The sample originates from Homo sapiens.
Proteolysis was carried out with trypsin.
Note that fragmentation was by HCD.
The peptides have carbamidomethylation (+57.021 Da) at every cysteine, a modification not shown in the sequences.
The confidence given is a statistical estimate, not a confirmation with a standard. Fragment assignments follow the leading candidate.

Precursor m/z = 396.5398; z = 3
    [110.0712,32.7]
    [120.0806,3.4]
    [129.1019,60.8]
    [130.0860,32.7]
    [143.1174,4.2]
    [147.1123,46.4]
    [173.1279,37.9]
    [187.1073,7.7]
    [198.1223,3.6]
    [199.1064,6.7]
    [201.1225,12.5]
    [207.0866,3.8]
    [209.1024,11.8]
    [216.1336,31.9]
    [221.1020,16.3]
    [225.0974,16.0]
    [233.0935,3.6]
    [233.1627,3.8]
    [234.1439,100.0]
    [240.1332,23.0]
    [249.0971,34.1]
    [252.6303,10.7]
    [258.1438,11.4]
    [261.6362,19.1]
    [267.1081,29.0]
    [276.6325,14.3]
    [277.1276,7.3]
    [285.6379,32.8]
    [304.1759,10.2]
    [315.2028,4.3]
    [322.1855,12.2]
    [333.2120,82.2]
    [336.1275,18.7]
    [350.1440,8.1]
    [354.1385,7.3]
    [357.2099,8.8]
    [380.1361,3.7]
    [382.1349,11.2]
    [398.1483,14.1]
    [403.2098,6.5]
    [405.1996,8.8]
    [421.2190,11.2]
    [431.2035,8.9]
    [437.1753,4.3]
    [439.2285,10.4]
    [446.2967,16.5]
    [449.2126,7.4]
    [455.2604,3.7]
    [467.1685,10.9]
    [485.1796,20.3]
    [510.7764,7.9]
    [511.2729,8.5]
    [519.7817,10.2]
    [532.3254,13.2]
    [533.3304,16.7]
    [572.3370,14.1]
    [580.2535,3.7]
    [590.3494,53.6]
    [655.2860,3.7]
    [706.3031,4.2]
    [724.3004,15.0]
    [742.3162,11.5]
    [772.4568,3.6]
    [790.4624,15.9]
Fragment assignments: {"147.11": "y1", "234.14": "y2", "333.21": "y3", "446.30": "y4", "533.33": "y5", "590.35": "y6", "790.46": "y8", "398.15": "b3", "485.18": "b4", "655.29": "b6", "742.32": "b7", "129.10": "y1-H2O", "130.09": "y1-NH3", "216.13": "y2-H2O", "315.20": "y3-H2O", "572.34": "y6-H2O", "772.46": "y8-H2O", "455.26": "y9-H2O^2+", "519.78": "y10-H2O^2+", "380.14": "b3-H2O", "467.17": "b4-H2O", "580.25": "b5-H2O", "724.30": "b7-H2O", "233.09": "a2", "173.13": "int(SI-CO)", "187.11": "int(VS)", "201.12": "int(SI)", "207.09": "int(HS-H2O)", "225.10": "int(HS)", "240.13": "int(SIG-H2O)", "249.10": "int(EH-H2O)", "258.14": "int(SIG)", "267.11": "int(EH)", "336.13": "int(EHS-H2O)", "354.14": "int(EHS)", "357.21": "int(GSIV)", "110.07": "immonium H"}
Interpretation: MEHSIGSIVSK
Match confidence: near certain, 99%
Also possible: none
Mods: none; Organism: Homo sapiens